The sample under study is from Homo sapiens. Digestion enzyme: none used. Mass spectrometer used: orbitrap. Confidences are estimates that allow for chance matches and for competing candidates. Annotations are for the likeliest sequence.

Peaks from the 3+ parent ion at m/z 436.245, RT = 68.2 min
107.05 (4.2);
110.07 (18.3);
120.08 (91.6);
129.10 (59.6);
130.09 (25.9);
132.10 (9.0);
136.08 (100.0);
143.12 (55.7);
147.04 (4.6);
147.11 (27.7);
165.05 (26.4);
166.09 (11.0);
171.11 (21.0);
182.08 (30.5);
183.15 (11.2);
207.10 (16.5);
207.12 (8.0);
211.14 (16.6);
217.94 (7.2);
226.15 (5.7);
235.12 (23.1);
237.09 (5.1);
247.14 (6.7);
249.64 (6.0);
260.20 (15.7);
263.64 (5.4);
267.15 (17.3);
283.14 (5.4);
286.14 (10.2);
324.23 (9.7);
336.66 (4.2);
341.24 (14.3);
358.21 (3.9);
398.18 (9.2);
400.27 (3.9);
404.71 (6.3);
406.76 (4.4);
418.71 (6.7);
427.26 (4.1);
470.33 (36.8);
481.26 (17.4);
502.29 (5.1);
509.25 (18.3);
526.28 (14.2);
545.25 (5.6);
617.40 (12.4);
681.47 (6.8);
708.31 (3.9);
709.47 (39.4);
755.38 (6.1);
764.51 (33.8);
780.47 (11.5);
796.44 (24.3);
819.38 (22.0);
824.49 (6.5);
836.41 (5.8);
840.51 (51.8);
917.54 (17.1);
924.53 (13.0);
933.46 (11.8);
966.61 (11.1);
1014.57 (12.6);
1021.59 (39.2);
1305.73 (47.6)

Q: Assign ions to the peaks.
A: 182.08 is y1 +Y; 796.44 is y6; 924.53 is y7 +K; 1021.59 is y8 +P; 171.11 is b2 +AV; 286.14 is b3 +D; 502.29 is y8-H2O++; 247.14 is b5-H2O++; 143.12 is a2; 358.21 is int. LLM; 709.47 is int. PKTRLL; 136.08 is Y immonium

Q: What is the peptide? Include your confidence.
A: AVDPKTRLLMY
Reliability: 99%

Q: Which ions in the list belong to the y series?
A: y1, y6, y7 and y8.